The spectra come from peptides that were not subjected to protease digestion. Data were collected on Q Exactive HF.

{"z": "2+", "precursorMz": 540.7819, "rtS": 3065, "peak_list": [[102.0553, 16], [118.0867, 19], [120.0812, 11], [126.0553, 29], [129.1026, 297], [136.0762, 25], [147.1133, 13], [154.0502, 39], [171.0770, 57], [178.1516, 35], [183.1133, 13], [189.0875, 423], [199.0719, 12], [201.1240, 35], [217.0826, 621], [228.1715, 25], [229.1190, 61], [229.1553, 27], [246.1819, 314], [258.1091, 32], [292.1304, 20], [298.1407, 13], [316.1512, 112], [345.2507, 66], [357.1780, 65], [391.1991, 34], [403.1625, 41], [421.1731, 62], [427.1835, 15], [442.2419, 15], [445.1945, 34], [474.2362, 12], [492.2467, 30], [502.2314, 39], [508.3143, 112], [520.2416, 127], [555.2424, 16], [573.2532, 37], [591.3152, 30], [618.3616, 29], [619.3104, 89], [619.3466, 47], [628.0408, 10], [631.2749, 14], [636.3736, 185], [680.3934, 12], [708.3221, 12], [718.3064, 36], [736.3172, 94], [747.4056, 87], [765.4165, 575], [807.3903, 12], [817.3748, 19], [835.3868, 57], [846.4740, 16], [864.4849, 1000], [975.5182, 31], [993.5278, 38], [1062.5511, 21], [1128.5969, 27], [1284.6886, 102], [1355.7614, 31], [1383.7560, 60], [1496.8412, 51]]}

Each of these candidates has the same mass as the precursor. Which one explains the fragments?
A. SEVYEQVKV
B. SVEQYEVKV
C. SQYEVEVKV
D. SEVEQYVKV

It's D: SEVEQYVKV.

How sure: 99%
Peak assignments: imm E 102.0553; y1 118.0867; imm Y 136.0762; a2 189.0875; b2-H2O 199.0719; EV-CO internal 201.1240; b2 217.0826; y2-H2O 228.1715; EV internal 229.1190; y2-NH3 229.1553; y2 246.1819; EQ internal 258.1091; QY internal 292.1304; b3-H2O 298.1407; b3 316.1512; y3 345.2507; VEQ internal 357.1780; QYV internal 391.1991; EQY-H2O internal 403.1625; EQY internal 421.1731; b4-H2O 427.1835; b4 445.1945; y4 508.3143; VEQY internal 520.2416; b5-H2O 555.2424; b5 573.2532; y5-NH3 619.3466; y5 636.3736; a6 708.3221; b6-H2O 718.3064; b6 736.3172; y6-H2O 747.4056; y6 765.4165; a7 807.3903; b7-H2O 817.3748; b7 835.3868; y7-H2O 846.4740; y7 864.4849; y8-H2O 975.5182; y8 993.5278